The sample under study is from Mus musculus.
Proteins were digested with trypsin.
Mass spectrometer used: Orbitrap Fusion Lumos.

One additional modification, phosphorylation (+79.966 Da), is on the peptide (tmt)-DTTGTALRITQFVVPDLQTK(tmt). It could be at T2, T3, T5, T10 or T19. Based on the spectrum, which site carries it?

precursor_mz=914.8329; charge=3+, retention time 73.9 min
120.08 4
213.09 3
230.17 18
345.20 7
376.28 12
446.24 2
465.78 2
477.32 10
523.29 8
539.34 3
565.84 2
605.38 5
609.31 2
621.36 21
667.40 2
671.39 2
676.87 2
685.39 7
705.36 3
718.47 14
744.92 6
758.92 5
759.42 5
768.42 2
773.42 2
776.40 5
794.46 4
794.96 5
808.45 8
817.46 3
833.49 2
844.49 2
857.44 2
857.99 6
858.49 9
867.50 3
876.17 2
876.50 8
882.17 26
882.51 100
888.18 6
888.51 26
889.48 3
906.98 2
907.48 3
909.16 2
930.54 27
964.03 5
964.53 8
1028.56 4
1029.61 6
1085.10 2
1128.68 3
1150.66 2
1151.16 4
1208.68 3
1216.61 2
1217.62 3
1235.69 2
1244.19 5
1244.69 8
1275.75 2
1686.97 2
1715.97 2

Evidence: b(8)^2 at 523.29, b(5) at 705.36 and b(6) at 776.40. Fits T10. Does not fit T5. The signal assigned to b(8)^2 at 523.29, b(5) at 705.36 and b(6) at 776.40 is compatible with T10 and not with T3. T10 accounts for b(8)^2 at 523.29, b(5) at 705.36 and b(6) at 776.40, which T2 cannot do. The site turns out to be T10: (tmt)-DTTGTALRIT(ph)QFVVPDLQTK(tmt).

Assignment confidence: 99%
Fragment matches: 930.54 [y(6)], 882.17 [p-98^3], 621.36 [b(10)-98^2], 230.17 [intact tag], 718.47 [y(4)], 376.28 [y(1)], 477.32 [y(2)], 858.49 [b(14)-98^2+i], 523.29 [b(8)^2], 964.53 [b(16)-98^2+i], 808.45 [b(13)-98^2], 345.20 [b(1)], 685.39 [b(11)-98^2], 1029.61 [y(7)], 857.99 [b(14)-98^2], 759.42 [b(12)-98^2+i], 776.40 [b(6)], 964.03 [b(16)-98^2], 758.92 [b(12)-98^2], 605.38 [y(3)], 1151.16 [y(19)-98^2+i], 120.08 [imm(F)], 1028.56 [b(8)-17], 213.09 [internal PD], 1128.68 [y(8)], 705.36 [b(5)], 889.48 [b(7)], 907.48 [b(14)^2+i], 833.49 [y(5)], 909.16 [p-17^3], 906.98 [b(14)^2], 465.78 [y(6)^2], 1150.66 [y(19)-98^2], 1275.75 [y(9)], 857.44 [b(13)^2], 446.24 [b(2)]